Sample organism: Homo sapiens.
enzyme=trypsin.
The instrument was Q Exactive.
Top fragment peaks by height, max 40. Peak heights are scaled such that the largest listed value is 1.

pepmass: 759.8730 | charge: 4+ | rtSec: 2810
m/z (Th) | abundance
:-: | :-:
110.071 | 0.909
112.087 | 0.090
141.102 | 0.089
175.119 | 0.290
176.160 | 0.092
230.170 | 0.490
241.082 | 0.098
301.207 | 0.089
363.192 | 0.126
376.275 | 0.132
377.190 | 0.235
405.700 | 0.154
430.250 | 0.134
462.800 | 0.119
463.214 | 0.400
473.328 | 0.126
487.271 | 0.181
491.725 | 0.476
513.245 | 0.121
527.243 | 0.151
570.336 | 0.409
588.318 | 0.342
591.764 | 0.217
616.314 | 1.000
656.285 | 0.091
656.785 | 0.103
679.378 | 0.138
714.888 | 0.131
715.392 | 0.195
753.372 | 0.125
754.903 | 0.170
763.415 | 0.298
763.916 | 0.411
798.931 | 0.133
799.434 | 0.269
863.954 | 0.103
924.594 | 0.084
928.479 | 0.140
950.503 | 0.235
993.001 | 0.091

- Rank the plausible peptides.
  * (+229.16)-AEGEHGDGAEEEAPPAGPRPGPEPAGLGR - confident

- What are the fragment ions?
  immonium H = 110.071, immonium R-NH3 = 112.087, y1 = 175.119, intact tag = 230.170, b1 = 301.207, b5++ = 377.190, b6++ = 405.700, b2 = 430.250, b7++ = 463.214, b3 = 487.271, b8++ = 491.725, b9++ = 527.243, y6 = 570.336, a4 = 588.318, b10++ = 591.764, b4 = 616.314, b11++ = 656.285, b11++ isotope = 656.785, y15++ = 714.888, y15++ isotope = 715.392, b5 = 753.372, y16-NH3++ = 754.903, y16++ = 763.415, y16++ isotope = 763.916, y17++ = 798.931, y10 = 950.503